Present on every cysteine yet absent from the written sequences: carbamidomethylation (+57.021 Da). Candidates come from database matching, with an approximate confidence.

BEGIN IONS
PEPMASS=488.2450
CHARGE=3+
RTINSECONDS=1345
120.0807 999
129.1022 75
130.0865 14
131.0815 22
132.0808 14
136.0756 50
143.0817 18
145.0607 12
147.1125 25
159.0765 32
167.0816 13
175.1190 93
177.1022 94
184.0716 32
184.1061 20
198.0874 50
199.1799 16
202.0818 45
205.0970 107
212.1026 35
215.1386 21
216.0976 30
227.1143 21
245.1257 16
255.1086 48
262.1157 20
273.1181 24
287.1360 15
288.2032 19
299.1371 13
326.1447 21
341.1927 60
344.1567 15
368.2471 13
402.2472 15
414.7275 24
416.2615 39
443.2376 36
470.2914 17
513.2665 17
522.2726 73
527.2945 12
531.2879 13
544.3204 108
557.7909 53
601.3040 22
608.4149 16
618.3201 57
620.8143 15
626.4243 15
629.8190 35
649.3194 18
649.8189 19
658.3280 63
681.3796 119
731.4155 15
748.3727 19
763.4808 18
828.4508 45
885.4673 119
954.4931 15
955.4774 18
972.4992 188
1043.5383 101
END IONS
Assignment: FGGSAASGFHQQLR, 99%
Modifications: none; Elemental formula: C64H95N21O19; Calculated monoisotopic mass: 1461.7113 Da; Intensity explained: 82%; Bonds covered: 13 of 13; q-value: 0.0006; Source protein: Histone acetyltransferase KAT6A (KAT6A, Q92794); Organism: Homo sapiens; Specificity: one end was not made by the enzyme
Matched peaks: 120.0807 = imm F | 972.4992 = y8 | 681.3796 = y5 | 885.4673 = y7 | 544.3204 = y4 | 205.0970 = b2 | 1043.5383 = y9 | 177.1022 = a2 | 175.1190 = y1 | 522.2726 = y9²⁺ | 658.3280 = y13²⁺ | 341.1927 = y5²⁺ | 557.7909 = y10²⁺ | 198.0874 = GSA-H2O internal | 828.4508 = y6 | 202.0818 = GGS internal | 416.2615 = y3 | 443.2376 = y7²⁺ | 629.8190 = y12²⁺ | 159.0765 = SA internal | 184.0716 = GGS-H2O internal | 216.0976 = GSA internal | 273.1181 = GGSA internal | 414.7275 = y6²⁺ | 131.0815 = SA-CO internal | 601.3040 = y11²⁺ | 262.1157 = b3 | 649.8189 = y13-NH3²⁺ | 288.2032 = y2 | 143.0817 = AA internal | 649.3194 = y13-H2O²⁺ | 955.4774 = y8-NH3 | 513.2665 = y9-H2O²⁺ | 620.8143 = y12-H2O²⁺ | 954.4931 = y8-H2O | 287.1360 = GSAA internal | 527.2945 = y4-NH3 | 145.0607 = GS internal

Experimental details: Organism: Homo sapiens. Proteins were digested with trypsin. The fragmentation method was HCD, and the measurements were made on Orbitrap Exploris 480.